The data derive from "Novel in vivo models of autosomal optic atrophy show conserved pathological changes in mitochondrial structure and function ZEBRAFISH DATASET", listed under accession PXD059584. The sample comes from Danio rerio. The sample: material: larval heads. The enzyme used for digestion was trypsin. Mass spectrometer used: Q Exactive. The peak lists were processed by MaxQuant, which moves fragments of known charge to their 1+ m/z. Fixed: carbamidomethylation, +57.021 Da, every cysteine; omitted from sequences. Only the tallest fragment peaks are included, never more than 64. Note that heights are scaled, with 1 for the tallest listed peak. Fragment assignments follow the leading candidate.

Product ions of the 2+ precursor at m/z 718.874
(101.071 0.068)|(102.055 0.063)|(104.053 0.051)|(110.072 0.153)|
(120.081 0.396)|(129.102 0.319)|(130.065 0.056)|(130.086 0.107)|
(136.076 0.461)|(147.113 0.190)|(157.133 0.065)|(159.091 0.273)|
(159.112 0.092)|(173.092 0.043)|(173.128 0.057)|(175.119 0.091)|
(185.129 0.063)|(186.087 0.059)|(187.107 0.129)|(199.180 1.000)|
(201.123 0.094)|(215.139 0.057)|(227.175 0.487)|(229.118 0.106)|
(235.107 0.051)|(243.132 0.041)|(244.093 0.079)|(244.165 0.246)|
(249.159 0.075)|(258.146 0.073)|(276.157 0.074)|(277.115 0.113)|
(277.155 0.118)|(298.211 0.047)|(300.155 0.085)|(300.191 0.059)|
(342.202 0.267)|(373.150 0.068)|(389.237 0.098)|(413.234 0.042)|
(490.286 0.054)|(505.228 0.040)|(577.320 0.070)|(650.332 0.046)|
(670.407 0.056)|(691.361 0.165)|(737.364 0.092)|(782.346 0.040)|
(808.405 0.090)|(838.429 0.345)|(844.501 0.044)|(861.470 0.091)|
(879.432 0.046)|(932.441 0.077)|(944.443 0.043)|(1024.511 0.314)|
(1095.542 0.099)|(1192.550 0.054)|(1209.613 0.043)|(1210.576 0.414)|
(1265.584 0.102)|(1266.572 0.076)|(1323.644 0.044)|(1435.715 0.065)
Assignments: y1 +K (147.113), y2 +E (276.157), y3 +L (389.237), y4 +T (490.286), y5 +S (577.320), y6 +N (691.361), y7 +F (838.429), y8 +W (1024.511), y9 +A (1095.542), y10 +D (1210.576), y11 +L (1323.644), b2 +LL (227.175), b3 +D (342.202), b4 +A (413.234), y1-H2O (129.102), y1-NH3 (130.086), y2-H2O (258.146), y10-H2O (1192.550), a2 (199.180), int LD-CO (201.123), int TL (215.139), int LD (229.118), int LE (243.132), int LDA (300.155), int DAW (373.150), immonium E (102.055), immonium F (120.081), immonium W (159.091)
Proposed sequence: LLDAWFNSTLEK
Confidence: very high
Other possibilities: n/a
Mods: none
Molecular formula: C67H101N15O20
Calculated monoisotopic mass: 1435.7347 Da
Intensity explained: 63%
Cleavages seen: 11 of 11
Neutral mass: 1435.733 Da